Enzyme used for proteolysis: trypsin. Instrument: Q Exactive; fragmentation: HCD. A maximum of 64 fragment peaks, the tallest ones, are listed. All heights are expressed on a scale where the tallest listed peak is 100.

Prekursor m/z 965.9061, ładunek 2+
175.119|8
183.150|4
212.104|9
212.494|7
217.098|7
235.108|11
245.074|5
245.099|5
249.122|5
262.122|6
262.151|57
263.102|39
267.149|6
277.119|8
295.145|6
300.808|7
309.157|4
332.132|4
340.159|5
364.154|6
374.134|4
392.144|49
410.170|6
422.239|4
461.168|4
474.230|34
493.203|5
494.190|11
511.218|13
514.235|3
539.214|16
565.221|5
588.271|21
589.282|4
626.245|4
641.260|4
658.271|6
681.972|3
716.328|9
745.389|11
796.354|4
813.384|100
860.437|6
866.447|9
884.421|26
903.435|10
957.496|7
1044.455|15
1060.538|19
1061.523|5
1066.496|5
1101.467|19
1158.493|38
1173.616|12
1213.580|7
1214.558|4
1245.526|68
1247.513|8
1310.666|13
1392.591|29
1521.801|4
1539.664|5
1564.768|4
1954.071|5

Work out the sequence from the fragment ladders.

Precursor at m/z 965.9061 and 2+, hence neutral mass 1929.798 Da.

Reading the y ions from the C-terminus, with water plus a proton (19.018) as the start:
y1 175.119: +156.101 = R
y2 262.151: +87.032 = S
y4 474.230: +212.079 = perhaps D + P (order unknown)
y5 588.271: +114.041 = N
y 716.328: +128.057 = perhaps Q, or A + G (order unknown)
y 813.384: +97.056 = P
y 884.421: +71.037 = A
y 1044.455: +160.034 = C(+57.02)
y 1101.467: +57.012 = G
y 1158.493: +57.026 = G
y 1245.526: +87.033 = S
y 1392.591: +147.065 = F
y 1539.664: +147.073 = F
Between the last y ion and the whole peptide (MH+): 391.14 = residues left unassigned

The b ions, taken from the N-terminus, build up from a proton (1.007):
b2 263.102: +262.095 = perhaps D + F, or M + M (order unknown)
b3 392.144: +129.042 = E
b4 539.214: +147.070 = F

Together the steps give (262.095 Da)EFFSGGC[+57.0215]AP(128.057 Da)N(212.079 Da)SR, with each open stretch written as its mass.

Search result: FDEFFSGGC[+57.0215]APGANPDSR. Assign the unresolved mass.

262.095 Da is FD, whose residues add up to 262.095.
128.057 Da is GA, whose residues add up to 128.059.
212.079 Da is PD, whose residues add up to 212.080.
Peptide mass: 1929.795 Da (calculated).

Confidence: near certain, 99%
Peaks accounted for: y1 175.119, internal-NP 212.104, a2 235.108, internal-EF-28 249.122, y2 262.151, b2 263.102, internal-FF-28 267.149, internal-EF 277.119, internal-FF 295.145, internal-PGAN 340.159, b3-18 374.134, b3 392.144, y4 474.230, a4 511.218, b4 539.214, y5 588.271, y7 716.328, y8-17 796.354, y8 813.384, y9 884.421, y10 1044.455, y11 1101.467, y12 1158.493, y13 1245.526, y14 1392.591, y15 1539.664